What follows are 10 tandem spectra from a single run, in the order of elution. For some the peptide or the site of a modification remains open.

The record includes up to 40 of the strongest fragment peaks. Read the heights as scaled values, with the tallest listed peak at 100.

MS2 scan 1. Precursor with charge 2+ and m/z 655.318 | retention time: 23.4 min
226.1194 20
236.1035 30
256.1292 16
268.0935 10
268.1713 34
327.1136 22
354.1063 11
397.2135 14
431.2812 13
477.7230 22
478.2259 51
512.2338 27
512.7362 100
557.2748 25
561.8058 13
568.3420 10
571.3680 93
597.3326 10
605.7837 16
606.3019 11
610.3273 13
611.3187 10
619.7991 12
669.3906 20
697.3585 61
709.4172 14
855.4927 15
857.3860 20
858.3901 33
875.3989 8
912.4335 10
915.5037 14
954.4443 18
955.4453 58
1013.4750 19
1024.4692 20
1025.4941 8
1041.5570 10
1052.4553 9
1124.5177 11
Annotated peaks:
m/z 571.3680: y5
m/z 912.4335: y8 +SSS(+79.97)
m/z 1013.4750: y9 +T
m/z 619.7991: y11²⁺ +PQ
m/z 915.5037: y9-H3PO4
m/z 1124.5177: y10-NH3
Peptide call: APQTSSS(+79.97)PPPVR(+6.02)
Reliability: 40%
Alternatives: APQTS(+79.97)SSPPPVR(+6.02), 20%; APQTSS(+79.97)SPPPVR(+6.02), 20%
Measured neutral mass: 1308.621 Da

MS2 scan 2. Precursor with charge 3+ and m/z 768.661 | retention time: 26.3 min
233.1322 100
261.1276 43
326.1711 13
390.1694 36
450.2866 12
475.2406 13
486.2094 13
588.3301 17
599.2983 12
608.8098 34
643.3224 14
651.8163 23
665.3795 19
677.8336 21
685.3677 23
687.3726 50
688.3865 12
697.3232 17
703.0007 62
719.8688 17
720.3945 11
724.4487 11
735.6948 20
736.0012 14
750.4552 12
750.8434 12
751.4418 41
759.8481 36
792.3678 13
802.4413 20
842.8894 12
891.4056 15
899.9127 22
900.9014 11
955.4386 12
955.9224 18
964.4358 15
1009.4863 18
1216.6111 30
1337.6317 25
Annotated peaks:
m/z 450.2866: y4
m/z 665.3795: y6 +SQ
m/z 802.4413: y7 +H
m/z 1216.6111: y11
m/z 608.8098: y11²⁺
m/z 261.1276: b2 +M(+15.99)L
m/z 390.1694: b3 +E
m/z 643.3224: y12-H3PO4²⁺
m/z 326.1711: b3-CH4SO
m/z 233.1322: a2
m/z 736.0012: prec-H3PO4³⁺
Peptide call: M(+15.99)LENTDNSS(+79.97)PSTEHSQGLEK(+4.03)
Reliability: 85%
Alternatives: -
Formula: C88H139[2H]4N26O42PS
Intensity explained: 36%
Source protein: Zinc finger CCCH-type antiviral protein 1-like (ZC3HAV1L, Q96H79)
Measured neutral mass: 2302.961 Da

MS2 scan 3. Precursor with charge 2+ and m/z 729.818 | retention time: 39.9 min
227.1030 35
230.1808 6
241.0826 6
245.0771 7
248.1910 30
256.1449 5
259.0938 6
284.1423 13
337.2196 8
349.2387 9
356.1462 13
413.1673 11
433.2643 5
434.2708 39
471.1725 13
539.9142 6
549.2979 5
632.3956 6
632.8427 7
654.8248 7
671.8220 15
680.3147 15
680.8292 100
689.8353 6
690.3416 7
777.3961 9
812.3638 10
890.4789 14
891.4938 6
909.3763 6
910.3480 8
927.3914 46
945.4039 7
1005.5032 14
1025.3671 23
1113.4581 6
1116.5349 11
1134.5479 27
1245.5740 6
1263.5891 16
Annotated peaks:
m/z 337.2196: y2 +WK(+4.03)
m/z 434.2708: y3 +P
m/z 549.2979: y4 +D
m/z 910.3480: b7
m/z 1025.3671: b8 +D
m/z 812.3638: b7-H3PO4
m/z 927.3914: b8-H3PO4
m/z 680.8292: prec-H3PO4²⁺
m/z 256.1449: int PW-CO
m/z 284.1423: int PW
Peptide call: R(+6.02)QSS(+79.97)SYDDPWK(+4.03)
Reliability: 25%
Alternatives: R(+6.02)QSSS(+79.97)YDDPWK(+4.03), 20%; R(+6.02)QS(+79.97)SSYDDPWK(+4.03), 15%
Measured neutral mass: 1457.621 Da

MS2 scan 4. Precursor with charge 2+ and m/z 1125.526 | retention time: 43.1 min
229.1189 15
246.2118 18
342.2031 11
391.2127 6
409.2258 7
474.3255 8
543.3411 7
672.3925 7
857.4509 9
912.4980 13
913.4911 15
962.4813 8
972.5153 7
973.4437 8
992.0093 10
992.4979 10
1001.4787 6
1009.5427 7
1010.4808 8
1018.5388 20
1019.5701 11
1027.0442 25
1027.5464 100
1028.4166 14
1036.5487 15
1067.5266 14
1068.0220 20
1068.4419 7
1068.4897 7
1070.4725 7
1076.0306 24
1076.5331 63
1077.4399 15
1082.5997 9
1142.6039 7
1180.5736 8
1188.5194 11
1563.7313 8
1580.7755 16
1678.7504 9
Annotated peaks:
m/z 409.2258: y3 +EEK(+4.03)
m/z 1180.5736: y10
m/z 229.1189: b2 +VE
m/z 342.2031: b3 +L
m/z 474.3255: b4 +K(+4.03)
m/z 1070.4725: b9
m/z 391.2127: y3-H2O
m/z 912.4980: y8-H3PO4
m/z 1082.5997: y10-H3PO4
m/z 1678.7504: y15-H3PO4
m/z 962.4813: y17-H3PO4²⁺
m/z 543.3411: b5-H3PO4
m/z 672.3925: b6-H3PO4
m/z 1142.6039: b11-H3PO4
m/z 1001.4787: b18-H3PO4²⁺
m/z 1076.5331: prec-H3PO4²⁺
Peptide call: VELK(+4.03)S(+79.97)EANDAVNSS(+79.97)TK(+4.03)EEK(+4.03)
Reliability: 45%
Alternatives: VELK(+4.03)S(+79.97)EANDAVNS(+79.97)STK(+4.03)EEK(+4.03), 40%; VELK(+4.03)S(+79.97)EANDAVNSST(+79.97)K(+4.03)EEK(+4.03), 15%
Source protein: Protein CASC3 (CASC3, O15234)
Measured neutral mass: 2249.037 Da

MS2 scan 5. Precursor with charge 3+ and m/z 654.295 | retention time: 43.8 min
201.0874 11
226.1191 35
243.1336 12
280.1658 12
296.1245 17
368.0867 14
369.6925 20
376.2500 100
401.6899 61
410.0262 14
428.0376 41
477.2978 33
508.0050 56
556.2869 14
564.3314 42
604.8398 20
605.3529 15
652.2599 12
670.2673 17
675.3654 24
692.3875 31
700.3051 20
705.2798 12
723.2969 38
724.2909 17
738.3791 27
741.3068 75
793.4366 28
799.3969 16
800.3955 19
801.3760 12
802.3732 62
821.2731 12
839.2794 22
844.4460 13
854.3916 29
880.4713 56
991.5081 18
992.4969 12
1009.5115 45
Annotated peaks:
m/z 376.2500: y3 +PQK(+4.03)
m/z 477.2978: y4 +T
m/z 564.3314: y5 +S
m/z 692.3875: y6 +Q
m/z 793.4366: y7 +T
m/z 880.4713: y8 +S
m/z 1009.5115: y9 +E
m/z 201.0874: b2 +AE
m/z 368.0867: b3 +S(+79.97)
m/z 839.2794: b8
m/z 675.3654: y6-NH3
m/z 991.5081: y9-H2O
m/z 670.2673: b7-H3PO4
m/z 741.3068: b8-H3PO4
m/z 821.2731: b8-H2O
m/z 854.3916: b9-H3PO4
m/z 226.1191: int PQ
m/z 243.1336: int IE
Peptide call: AES(+79.97)PESSAIESTQSTPQK(+4.03)
Reliability: 85%
Alternatives: AESPES(+79.97)SAIESTQSTPQK(+4.03), 10%
Formula: C76H122[2H]4N21O37P
Intensity explained: 53%
Source protein: Sister chromatid cohesion protein PDS5 homolog B (PDS5B, Q9NTI5)
Measured neutral mass: 1959.863 Da

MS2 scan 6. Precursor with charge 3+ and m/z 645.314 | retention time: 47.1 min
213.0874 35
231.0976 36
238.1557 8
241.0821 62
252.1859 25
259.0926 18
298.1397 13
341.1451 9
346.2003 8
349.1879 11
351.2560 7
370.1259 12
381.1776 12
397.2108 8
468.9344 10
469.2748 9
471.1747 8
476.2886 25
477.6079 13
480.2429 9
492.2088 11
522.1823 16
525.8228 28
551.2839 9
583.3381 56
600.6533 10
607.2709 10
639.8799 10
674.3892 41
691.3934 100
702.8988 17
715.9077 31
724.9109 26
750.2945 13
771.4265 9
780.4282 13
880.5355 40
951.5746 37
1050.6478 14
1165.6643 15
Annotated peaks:
m/z 252.1859: y2 +TK(+4.03)
m/z 351.2560: y3 +V
m/z 691.3934: y6 +PNE
m/z 346.2003: y6²⁺
m/z 880.5355: y8 +GK(+4.03)
m/z 951.5746: y9 +A
m/z 476.2886: y9²⁺
m/z 1050.6478: y10 +V
m/z 525.8228: y10²⁺
m/z 1165.6643: y11 +D
m/z 583.3381: y11²⁺
m/z 639.8799: y12²⁺ +I
m/z 259.0926: b2 +EE
m/z 674.3892: y13-H3PO4²⁺
m/z 724.9109: y14-H3PO4²⁺
m/z 241.0821: b2-H2O
m/z 370.1259: b3-H2O
m/z 471.1747: b4-H2O
m/z 231.0976: a2
m/z 341.1451: int PNE
Peptide call: EEETS(+79.97)IDVAGK(+4.03)PNEVTK(+4.03)
Reliability: 95%
Alternatives: -
Formula: C77H121[2H]8N20O35P
Intensity explained: 68%
Source protein: Monocarboxylate transporter 1 (SLC16A1, P53985)
Measured neutral mass: 1932.920 Da

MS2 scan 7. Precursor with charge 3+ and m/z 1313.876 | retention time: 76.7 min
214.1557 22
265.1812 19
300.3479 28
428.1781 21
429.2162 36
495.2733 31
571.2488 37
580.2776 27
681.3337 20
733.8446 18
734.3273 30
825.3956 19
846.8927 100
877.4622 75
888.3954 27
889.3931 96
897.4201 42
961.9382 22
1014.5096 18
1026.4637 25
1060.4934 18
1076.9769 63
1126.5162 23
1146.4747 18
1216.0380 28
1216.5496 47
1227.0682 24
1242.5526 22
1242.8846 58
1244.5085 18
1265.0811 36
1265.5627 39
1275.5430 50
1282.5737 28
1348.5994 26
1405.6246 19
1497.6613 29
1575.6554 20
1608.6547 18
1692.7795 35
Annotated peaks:
m/z 265.1812: y2 +NK(+4.03)
m/z 495.2733: y4 +TE
m/z 681.3337: y6 +AD
m/z 877.4622: y8 +PV
m/z 1014.5096: y9 +H
m/z 733.8446: y13²⁺
m/z 1692.7795: y15 +PE
m/z 846.8927: y15²⁺
m/z 897.4201: y16²⁺ +T
m/z 961.9382: y17²⁺ +E
m/z 1026.4637: y18²⁺ +E
m/z 1076.9769: y19²⁺ +T
m/z 1126.5162: y20²⁺ +V
m/z 1227.0682: y22²⁺ +SN
m/z 1348.5994: y24²⁺ +DQ
m/z 888.3954: y16-H2O²⁺
m/z 1282.5737: y23-NH3²⁺
m/z 214.1557: a2
Peptide call: QIS(+79.97)YNYS(+79.97)DLDQSNVTEETPEGEEHHPVADTENK(+4.03)
Reliability: 40%
Alternatives: QISY(+79.97)NYS(+79.97)DLDQSNVTEETPEGEEHHPVADTENK(+4.03), 15%; QIS(+79.97)Y(+79.97)NYSDLDQSNVTEETPEGEEHHPVADTENK(+4.03), 10%; QIS(+79.97)YNY(+79.97)SDLDQSNVTEETPEGEEHHPVADTENK(+4.03), 10%
Measured neutral mass: 3938.606 Da

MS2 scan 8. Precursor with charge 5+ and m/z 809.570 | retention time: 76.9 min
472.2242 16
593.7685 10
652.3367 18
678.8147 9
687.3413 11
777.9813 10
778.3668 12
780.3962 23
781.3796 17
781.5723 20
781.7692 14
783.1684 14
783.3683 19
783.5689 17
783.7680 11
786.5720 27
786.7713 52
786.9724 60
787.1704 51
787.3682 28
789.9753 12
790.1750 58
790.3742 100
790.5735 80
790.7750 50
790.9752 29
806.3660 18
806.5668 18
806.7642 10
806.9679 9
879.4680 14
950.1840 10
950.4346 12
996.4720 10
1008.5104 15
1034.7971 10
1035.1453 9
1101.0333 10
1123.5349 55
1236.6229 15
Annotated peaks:
m/z 652.3367: y5
m/z 780.3962: y6 +Q
m/z 879.4680: y7 +V
m/z 1008.5104: y8 +E
m/z 1123.5349: y9 +D
m/z 1236.6229: y10 +I
m/z 687.3413: y11²⁺ +H
m/z 1101.0333: y18²⁺
m/z 789.9753: prec-H3PO4⁵⁺
Peptide call: K(+4.03)ELNS(+79.97)NHDGADETSEK(+4.03)EQQEAIEHIDEVQNEIDR(+6.02)
Reliability: 30%
Alternatives: K(+4.03)ELNSNHDGADETS(+79.97)EK(+4.03)EQQEAIEHIDEVQNEIDR(+6.02), 15%; K(+4.03)ELNSNHDGADET(+79.97)SEK(+4.03)EQQEAIEHIDEVQNEIDR(+6.02), 10%
Measured neutral mass: 4042.814 Da

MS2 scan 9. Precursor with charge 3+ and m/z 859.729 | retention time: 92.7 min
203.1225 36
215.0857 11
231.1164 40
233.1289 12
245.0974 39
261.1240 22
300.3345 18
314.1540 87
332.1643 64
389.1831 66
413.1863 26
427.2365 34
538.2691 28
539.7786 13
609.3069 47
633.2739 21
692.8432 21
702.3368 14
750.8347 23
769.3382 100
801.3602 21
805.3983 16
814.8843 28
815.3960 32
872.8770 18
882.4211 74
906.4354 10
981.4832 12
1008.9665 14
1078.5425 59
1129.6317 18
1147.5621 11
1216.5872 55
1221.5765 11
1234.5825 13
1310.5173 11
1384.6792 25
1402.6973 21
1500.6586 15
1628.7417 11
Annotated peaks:
m/z 538.2691: y5
m/z 609.3069: y6 +A
m/z 769.3382: y7 +C(+57.02)
m/z 882.4211: y8 +I
m/z 981.4832: y9 +V
m/z 1078.5425: y10 +P
m/z 539.7786: y10²⁺
m/z 1500.6586: y14
m/z 750.8347: y14²⁺
m/z 872.8770: y16²⁺ +PM(+15.99)
m/z 231.1164: b2 +VM
m/z 332.1643: b3 +T
m/z 261.1240: y5-NH3²⁺
m/z 1147.5621: y11-H3PO4
m/z 1234.5825: y12-H3PO4
m/z 1402.6973: y14-H3PO4
m/z 314.1540: b3-H2O
m/z 427.2365: b4-H2O
m/z 203.1225: a2
m/z 245.0974: int PM(+15.99)
m/z 389.1831: int PYQ
m/z 413.1863: int PM(+15.99)PA
m/z 633.2739: int PYQPM(+15.99)
Peptide call: VMTIPYQPM(+15.99)PASS(+79.97)PVIC(+57.02)AGGQDR(+6.02)
Reliability: 90%
Alternatives: VMTIPYQPM(+15.99)PAS(+79.97)SPVIC(+57.02)AGGQDR(+6.02), 5%
Formula: C100[13C]6H172N29O37PS3
Intensity explained: 73%
Source protein: Poly(rC)-binding protein 1 (PCBP1, Q15365)
Measured neutral mass: 2576.165 Da

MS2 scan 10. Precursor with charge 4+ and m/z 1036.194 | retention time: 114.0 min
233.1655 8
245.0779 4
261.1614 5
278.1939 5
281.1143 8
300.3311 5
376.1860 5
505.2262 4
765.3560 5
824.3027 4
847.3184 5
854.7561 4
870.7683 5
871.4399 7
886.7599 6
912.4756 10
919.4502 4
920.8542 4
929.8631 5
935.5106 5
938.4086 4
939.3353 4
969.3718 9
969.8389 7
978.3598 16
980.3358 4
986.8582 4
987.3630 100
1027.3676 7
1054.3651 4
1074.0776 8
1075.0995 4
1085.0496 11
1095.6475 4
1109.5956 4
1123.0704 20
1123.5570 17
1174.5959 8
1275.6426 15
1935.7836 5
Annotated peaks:
m/z 278.1939: y2 +PR(+6.02)
m/z 912.4756: y16²⁺
m/z 1085.0496: y19²⁺ +PTF
m/z 886.7599: y23³⁺
m/z 261.1614: b2 +IF
m/z 376.1860: b3 +D
m/z 505.2262: b4 +E
m/z 233.1655: a2
Peptide call: IFDEVM(+15.99)GC(+57.02)FSDS(+79.97)PPQS(+79.97)PTFPEAGHTSLYDEDK(+4.03)VPR(+6.02)
Reliability: 40%
Alternatives: IFDEVM(+15.99)GC(+57.02)FS(+79.97)DSPPQS(+79.97)PTFPEAGHTSLYDEDK(+4.03)VPR(+6.02), 10%; IFDEVM(+15.99)GC(+57.02)FS(+79.97)DS(+79.97)PPQSPTFPEAGHTSLYDEDK(+4.03)VPR(+6.02), 10%
Measured neutral mass: 4140.747 Da

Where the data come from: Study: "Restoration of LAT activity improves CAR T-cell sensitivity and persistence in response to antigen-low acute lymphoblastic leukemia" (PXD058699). The sample under study is from Homo sapiens. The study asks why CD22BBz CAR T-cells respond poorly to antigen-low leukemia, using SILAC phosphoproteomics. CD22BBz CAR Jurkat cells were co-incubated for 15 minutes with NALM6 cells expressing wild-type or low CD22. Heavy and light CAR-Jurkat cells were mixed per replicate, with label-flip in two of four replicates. The digest was prepared with trypsin. How were the spectra acquired? On Q Exactive HF-X, using HCD.